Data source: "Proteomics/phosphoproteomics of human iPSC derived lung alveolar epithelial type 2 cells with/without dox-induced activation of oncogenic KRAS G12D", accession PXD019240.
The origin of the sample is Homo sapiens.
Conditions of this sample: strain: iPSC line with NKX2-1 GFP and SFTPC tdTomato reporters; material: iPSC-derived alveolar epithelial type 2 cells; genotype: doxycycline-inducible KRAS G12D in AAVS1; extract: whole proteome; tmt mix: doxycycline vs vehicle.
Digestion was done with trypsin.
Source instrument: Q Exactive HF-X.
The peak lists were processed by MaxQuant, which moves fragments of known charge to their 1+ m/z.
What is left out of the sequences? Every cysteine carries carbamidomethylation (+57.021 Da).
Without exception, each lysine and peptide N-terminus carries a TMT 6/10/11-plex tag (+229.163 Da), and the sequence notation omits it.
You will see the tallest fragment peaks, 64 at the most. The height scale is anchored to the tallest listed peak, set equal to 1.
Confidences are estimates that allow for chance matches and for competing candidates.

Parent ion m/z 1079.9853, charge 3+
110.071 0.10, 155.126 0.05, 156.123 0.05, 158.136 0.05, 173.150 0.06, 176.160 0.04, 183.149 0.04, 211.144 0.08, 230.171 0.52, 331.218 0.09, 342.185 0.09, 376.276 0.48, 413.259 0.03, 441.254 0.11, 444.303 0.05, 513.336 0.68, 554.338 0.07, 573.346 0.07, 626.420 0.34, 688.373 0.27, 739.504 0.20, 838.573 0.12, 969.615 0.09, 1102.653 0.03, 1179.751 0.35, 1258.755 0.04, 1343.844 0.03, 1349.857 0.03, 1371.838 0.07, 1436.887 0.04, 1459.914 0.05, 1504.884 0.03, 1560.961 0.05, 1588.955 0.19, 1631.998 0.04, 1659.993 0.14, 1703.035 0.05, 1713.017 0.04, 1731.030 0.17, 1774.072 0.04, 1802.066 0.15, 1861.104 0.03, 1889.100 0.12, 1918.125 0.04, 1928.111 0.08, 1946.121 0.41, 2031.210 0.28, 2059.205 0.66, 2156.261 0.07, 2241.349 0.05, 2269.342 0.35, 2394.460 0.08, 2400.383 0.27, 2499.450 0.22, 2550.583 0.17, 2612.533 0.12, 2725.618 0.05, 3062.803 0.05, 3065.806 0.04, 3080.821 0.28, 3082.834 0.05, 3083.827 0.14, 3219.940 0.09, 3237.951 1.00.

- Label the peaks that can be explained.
  y(1)+ 376.276
y(2)+ 513.336
y(3)+ 626.420
y(4)+ 739.504
y(5)+ 838.573
y(6)+ 969.615
y(8)+ 1179.751
y(10)+ 1349.857
y(11)+ 1436.887
y(18)+ 2550.583
b(1)+ 331.218
b(2)+ 444.303
b(3)+ 573.346
b(4)+ 688.373
b(6)+ 1102.653
b(7)+ 1459.914
b(8)+ 1588.955
b(9)+ 1659.993
b(10)+ 1731.030
b(11)+ 1802.066
b(12)+ 1889.100
b(13)+ 1946.121
b(14)+ 2059.205
b(15)+ 2156.261
b(16)+ 2269.342
b(17)+ 2400.383
b(18)+ 2499.450
b(19)+ 2612.533
b(20)+ 2725.618
y(13)-H2O+ 1560.961
y(14)-H2O+ 1631.998
b(10)-H2O+ 1713.017
b(13)-H2O+ 1928.111
a(10)+ 1703.035
a(11)+ 1774.072
a(12)+ 1861.104
a(13)+ 1918.125
a(14)+ 2031.210
a(16)+ 2241.349
p+ 3237.951
internal LP-CO 183.149
internal LP 211.144
internal PLM 342.185
internal PLMV 441.254
internal PLMVI 554.338
immonium H 110.071
whole tag 230.171

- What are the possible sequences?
  TLEDGKKEAAASGLPLMVIIHK - very strong, 99%